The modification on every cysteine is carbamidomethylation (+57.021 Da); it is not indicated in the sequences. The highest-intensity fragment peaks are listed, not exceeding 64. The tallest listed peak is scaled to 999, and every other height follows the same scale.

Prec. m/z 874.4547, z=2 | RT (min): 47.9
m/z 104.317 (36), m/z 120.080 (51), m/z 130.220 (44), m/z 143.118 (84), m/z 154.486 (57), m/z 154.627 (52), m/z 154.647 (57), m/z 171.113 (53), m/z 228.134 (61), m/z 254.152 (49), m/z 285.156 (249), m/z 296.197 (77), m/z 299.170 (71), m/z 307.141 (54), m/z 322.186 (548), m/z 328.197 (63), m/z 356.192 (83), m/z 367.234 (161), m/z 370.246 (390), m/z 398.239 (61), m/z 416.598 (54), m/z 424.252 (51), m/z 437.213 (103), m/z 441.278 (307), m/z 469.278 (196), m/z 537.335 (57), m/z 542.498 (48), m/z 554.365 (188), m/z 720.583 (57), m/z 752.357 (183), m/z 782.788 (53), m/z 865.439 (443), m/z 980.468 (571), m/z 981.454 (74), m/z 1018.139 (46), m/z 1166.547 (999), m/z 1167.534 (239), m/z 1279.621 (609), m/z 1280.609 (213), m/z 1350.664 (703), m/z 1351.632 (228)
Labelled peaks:
322.186	y2+
437.213	y3+
752.357	y6+
865.439	y7+
980.468	y8+
1166.547	y9+
1279.621	y10+
1350.664	y11+
171.113	b2+
228.134	b3+
285.156	b4+
398.239	b5+
469.278	b6+
143.118	a2+
370.246	a5+
441.278	a6+
299.170	int GGIA
120.080	F immonium
Possible sequences:
1. GLGGIALWDLSLDDFR | 0.99
PTMs: none; Monoisotopic mass: 1746.8941 Da; Mass error: +0.4 ppm; Intensity explained: 74%; Backbone bonds with an ion: 11 of 15

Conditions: The biological source of the sample is Periplaneta americana. Proteome of brain tissue from American cockroaches killed by exposure to a commercial pesticide (Laxman Rekha) was profiled to identify proteins expressed under pesticide stress. A single pooled brain lysate from treated insects was analysed. Conditions of this sample: material: brain tissue; treatment: commercial pesticide (Laxman Rekha). Protein digestion was performed with trypsin. The spectra come from Q Exactive, and fragmentation was by HCD.